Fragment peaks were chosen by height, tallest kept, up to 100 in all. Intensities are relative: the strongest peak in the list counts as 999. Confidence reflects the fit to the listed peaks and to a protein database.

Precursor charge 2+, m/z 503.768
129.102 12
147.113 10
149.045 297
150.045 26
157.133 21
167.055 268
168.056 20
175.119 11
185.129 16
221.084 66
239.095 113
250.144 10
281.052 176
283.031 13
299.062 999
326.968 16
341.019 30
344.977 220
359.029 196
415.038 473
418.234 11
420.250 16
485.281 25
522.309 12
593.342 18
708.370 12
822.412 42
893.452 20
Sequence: LANDATFVR
Match confidence: 90%
Molecular formula: C44H71N13O14
Cleavages seen: 6 of 8
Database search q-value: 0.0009
Order not fixed by the main ion series: T6-V8
Fragment annotation:
m/z 157.133: a2
m/z 175.119: y1
m/z 185.129: b2
m/z 522.309: y4
m/z 593.342: y5
m/z 708.370: y6
m/z 822.412: y7
m/z 893.452: y8

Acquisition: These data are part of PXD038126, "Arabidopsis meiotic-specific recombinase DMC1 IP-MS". Origin (species): Arabidopsis thaliana. Recorded for this sample: treatment: anti-FLAG immunoprecipitation. Cleavage enzyme: trypsin. Acquisition: HCD on Orbitrap Fusion Lumos.